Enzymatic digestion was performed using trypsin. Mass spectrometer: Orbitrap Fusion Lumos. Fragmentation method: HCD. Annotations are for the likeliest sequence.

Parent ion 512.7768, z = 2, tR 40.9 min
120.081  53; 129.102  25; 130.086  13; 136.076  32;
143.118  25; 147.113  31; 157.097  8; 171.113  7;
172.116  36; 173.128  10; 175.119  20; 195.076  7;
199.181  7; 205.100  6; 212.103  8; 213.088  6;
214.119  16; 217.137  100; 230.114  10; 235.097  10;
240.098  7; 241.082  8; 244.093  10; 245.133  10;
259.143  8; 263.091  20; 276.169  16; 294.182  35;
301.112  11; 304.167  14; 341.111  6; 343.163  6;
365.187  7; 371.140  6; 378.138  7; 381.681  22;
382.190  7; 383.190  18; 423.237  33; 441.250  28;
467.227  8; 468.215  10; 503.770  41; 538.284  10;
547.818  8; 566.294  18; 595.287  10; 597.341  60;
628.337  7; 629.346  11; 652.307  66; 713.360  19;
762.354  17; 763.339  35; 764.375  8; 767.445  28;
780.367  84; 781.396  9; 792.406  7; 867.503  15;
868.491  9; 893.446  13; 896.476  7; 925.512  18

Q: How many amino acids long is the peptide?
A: Number of residues: 9.

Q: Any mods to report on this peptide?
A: No, none.

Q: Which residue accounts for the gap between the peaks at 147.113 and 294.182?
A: The step is 147.069; phenylalanine (F) has residue mass 147.068 and matches it.

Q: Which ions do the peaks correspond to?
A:
y1	147.113
y2	294.182
y3	441.250
y5	597.341
y7	767.445
y1-H2O	129.102
y1-NH3	130.086
y2-H2O	276.169
y3-H2O	423.237
b2-H2O	240.098
b2-NH3	241.082
b5-H2O	467.227
b6-H2O	566.294
b7-H2O	713.360
a2	230.114
precursor-H2O++	503.770
int GVF	304.167
imm. F	120.081

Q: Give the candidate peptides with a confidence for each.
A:
1. QEGIGVFFK [0.99]

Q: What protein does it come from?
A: Solute carrier family 25 member 45 (Slc25a45, Q8CFJ7), residues 252 to 260.

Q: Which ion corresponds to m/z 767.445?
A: The peak at m/z 767.445 is the ion y7, which here means the last 7 residues (GIGVFFK), charge 1+.